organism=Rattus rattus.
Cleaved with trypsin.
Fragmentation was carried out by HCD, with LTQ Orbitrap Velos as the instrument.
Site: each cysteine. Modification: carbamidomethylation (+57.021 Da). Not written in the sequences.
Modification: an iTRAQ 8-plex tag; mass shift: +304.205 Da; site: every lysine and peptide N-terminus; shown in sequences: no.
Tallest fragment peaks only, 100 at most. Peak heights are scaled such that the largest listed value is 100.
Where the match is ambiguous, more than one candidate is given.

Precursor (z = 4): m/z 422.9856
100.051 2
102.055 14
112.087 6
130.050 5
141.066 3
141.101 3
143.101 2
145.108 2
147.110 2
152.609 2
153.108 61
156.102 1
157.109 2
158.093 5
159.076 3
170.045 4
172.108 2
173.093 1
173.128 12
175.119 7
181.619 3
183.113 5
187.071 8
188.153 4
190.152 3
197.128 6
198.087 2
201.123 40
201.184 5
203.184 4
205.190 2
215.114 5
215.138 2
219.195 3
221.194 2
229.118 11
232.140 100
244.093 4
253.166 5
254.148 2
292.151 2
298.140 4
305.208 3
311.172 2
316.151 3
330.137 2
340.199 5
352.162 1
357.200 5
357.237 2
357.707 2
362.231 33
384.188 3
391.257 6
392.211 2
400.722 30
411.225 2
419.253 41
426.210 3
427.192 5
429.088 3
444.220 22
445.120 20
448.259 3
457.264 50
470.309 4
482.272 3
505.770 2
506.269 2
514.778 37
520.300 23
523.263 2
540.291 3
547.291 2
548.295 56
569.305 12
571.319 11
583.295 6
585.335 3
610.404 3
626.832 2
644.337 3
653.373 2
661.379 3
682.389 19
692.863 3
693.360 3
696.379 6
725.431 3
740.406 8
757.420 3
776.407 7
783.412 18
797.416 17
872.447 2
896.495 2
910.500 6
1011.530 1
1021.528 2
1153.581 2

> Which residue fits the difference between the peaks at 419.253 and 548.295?
A difference of 129.042 is observed; it matches glutamate (E), residue mass 129.043.

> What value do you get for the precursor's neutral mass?
It comes to 1687.913 Da, via (m/z − 1.00728) × 4.

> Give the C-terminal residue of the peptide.
Arginine [R].

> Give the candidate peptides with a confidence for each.
GGELDISLRPDGR
Match probability: 0.99
Could also be: none close

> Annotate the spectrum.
[(175.119, "y1"), (232.140, "y2"), (444.220, "y4"), (400.722, "y7++"), (457.264, "y8++"), (514.778, "y9++"), (571.319, "y10++"), (362.231, "b1"), (419.253, "b2"), (548.295, "b3"), (661.379, "b4"), (776.407, "b5"), (157.109, "y1-H2O"), (158.093, "y1-NH3"), (215.114, "y2-NH3"), (330.137, "y3-NH3"), (426.210, "y4-H2O"), (427.192, "y4-NH3"), (583.295, "y5-NH3"), (292.151, "y5-NH3++"), (696.379, "y6-NH3"), (783.412, "y7-NH3"), (392.211, "y7-NH3++"), (896.495, "y8-NH3"), (448.259, "y8-H2O++"), (1011.530, "y9-NH3"), (505.770, "y9-H2O++"), (506.269, "y9-NH3++"), (626.832, "y11-H2O++"), (391.257, "a2"), (520.300, "a3"), (159.076, "GE-CO internal"), (173.128, "IS-CO internal"), (183.113, "IS-H2O internal"), (187.071, "GE internal"), (201.123, "IS internal"), (229.118, "LD internal"), (298.140, "DIS-H2O internal"), (316.151, "DIS internal"), (470.309, "ISLR internal"), (482.272, "LRPD internal"), (102.055, "immonium E"), (112.087, "immonium R-NH3"), (305.208, "intact tag")]

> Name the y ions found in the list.
y1, y2, y4, y7, y8, y9 and y10.

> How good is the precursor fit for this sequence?
theoretical_mz=422.9863; error=-1.6 ppm.

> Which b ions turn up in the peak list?
b1, b2, b3, b4 and b5.

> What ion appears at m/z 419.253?
m/z 419.253 is b2: the first 2 residues (GG), charge 1+.